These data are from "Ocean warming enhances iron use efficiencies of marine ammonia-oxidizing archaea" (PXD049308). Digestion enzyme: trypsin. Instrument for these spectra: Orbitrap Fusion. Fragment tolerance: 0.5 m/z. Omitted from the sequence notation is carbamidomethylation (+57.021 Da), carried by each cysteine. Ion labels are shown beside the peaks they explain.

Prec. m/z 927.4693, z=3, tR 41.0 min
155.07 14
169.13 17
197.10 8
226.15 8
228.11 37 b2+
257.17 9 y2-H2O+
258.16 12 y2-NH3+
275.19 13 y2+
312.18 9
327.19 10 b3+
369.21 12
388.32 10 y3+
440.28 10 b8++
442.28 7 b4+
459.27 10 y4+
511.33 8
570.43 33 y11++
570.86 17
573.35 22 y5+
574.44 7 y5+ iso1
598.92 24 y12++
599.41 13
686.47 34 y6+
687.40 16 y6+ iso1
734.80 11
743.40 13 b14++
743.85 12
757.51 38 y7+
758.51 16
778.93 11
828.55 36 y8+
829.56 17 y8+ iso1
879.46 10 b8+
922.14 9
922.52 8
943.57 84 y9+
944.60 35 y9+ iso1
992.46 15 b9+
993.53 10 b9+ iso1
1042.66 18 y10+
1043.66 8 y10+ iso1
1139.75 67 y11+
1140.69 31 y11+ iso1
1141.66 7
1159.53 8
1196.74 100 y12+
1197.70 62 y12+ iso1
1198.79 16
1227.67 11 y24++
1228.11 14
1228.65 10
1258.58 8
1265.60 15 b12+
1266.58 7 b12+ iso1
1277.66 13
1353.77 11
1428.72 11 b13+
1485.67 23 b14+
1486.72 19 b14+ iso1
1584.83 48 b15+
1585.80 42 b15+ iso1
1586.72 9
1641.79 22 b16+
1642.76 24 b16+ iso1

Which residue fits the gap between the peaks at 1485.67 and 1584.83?
The residue matching the gap of 99.16 is valine (V), residue mass 99.07.

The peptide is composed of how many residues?
It contains 27 residues.

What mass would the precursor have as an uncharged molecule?
In daltons, 2779.386, from (m/z − 1.00728) × 3.

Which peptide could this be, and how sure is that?
LNVDGQDHIGTDYGVGPVDAALNAIQK (0.99)